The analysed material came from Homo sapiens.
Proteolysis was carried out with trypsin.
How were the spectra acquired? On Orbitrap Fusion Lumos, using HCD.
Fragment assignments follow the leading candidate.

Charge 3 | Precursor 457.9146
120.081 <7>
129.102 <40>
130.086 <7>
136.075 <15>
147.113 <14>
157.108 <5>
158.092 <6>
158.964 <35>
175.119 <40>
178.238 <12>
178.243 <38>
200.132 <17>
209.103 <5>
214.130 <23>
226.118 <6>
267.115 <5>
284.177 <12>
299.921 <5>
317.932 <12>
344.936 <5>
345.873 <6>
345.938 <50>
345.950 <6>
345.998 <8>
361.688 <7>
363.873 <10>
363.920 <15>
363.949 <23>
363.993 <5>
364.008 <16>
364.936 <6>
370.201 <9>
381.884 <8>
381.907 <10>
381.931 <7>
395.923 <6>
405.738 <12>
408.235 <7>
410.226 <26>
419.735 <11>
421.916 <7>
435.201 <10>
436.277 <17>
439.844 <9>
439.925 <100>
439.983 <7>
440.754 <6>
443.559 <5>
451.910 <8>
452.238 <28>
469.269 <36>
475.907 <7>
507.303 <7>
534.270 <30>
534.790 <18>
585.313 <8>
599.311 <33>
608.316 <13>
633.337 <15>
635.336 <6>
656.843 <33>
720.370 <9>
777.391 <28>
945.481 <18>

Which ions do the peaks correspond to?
{"175.12": "y1", "435.20": "y3", "534.27": "y4", "633.34": "y5", "720.37": "y6", "777.39": "y7", "945.48": "y9", "608.32": "y11(2+)", "157.11": "b2(2+)", "214.13": "b3(2+)", "370.20": "b7(2+)", "419.74": "b8(2+)", "469.27": "b9(2+)", "534.79": "b10(2+)", "599.31": "b11(2+)", "158.09": "y1-NH3", "410.23": "b3-NH3", "635.34": "b6-NH3", "361.69": "b7-NH3(2+)", "451.91": "prec-H2O(3+)", "452.24": "prec-NH3(3+)", "226.12": "PAG internal"}

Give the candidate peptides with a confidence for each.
{"RRNPAGSVVMER": 0.99}

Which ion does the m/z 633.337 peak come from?
The peak at m/z 633.337 is the ion y5, which here means the last 5 residues (VVMER), charge 1+.

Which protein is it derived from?
Pyridoxal kinase (PDXK, O00764), residues 207 to 218.